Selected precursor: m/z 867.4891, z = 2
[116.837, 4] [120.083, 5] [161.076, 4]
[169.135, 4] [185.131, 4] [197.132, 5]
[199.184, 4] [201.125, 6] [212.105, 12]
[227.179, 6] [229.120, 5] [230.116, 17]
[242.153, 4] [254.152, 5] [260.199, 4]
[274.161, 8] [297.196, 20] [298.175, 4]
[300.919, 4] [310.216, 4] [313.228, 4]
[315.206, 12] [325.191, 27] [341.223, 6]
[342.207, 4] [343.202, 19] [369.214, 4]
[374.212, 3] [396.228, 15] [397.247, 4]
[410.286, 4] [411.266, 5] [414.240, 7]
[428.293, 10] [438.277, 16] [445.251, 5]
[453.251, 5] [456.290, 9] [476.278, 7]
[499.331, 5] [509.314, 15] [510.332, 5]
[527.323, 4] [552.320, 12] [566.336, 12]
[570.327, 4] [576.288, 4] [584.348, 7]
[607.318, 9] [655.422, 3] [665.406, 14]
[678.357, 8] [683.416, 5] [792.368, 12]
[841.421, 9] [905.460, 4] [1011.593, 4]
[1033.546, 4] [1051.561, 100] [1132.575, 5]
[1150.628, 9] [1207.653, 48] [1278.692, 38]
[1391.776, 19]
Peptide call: AGTILAGVPIYAMTDLK - confident
Modifications: none; Calculated mass: 1732.9433 Da; Precursor error: +11.7 ppm; Bond coverage: 11 of 16; Precursor neutral mass: 1732.964 Da; Order taken from the database: A1-T3, P9-I10, T14-D15, L16-K17
Assigned peaks: int(VP-CO) at 169.135; int(LA) at 185.131; int(VP) at 197.132; int(IL-CO) at 199.184; int(DL-CO) at 201.125; b(3)-H2O+ at 212.105; int(IL) at 227.179; int(DL) at 229.120; b(3)+ at 230.116; int(LAG) at 242.153; int(GVP) at 254.152; y(2)+ at 260.199; int(VPI) at 310.216; a(4)+ at 315.206; b(4)-H2O+ at 325.191; int(LAGV) at 341.223; b(4)+ at 343.202; int(PIY) at 374.212; a(5)+ at 428.293; b(5)-H2O+ at 438.277; int(PIYA) at 445.251; b(5)+ at 456.290; y(4)+ at 476.278; a(6)+ at 499.331; b(6)-H2O+ at 509.314; b(6)+ at 527.323; b(7)-H2O+ at 566.336; int(PIYAM) at 576.288; b(7)+ at 584.348; y(5)+ at 607.318; a(8)+ at 655.422; b(8)-H2O+ at 665.406; y(6)+ at 678.357; b(8)+ at 683.416; y(7)+ at 841.421; y(9)-H2O+ at 1033.546; y(9)+ at 1051.561; y(10)+ at 1150.628; y(11)+ at 1207.653; y(12)+ at 1278.692; y(13)+ at 1391.776

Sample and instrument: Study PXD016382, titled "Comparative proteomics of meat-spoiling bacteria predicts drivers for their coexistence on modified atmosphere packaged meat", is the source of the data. The sample was digested using trypsin. Measured on Q Exactive HF-X (HCD).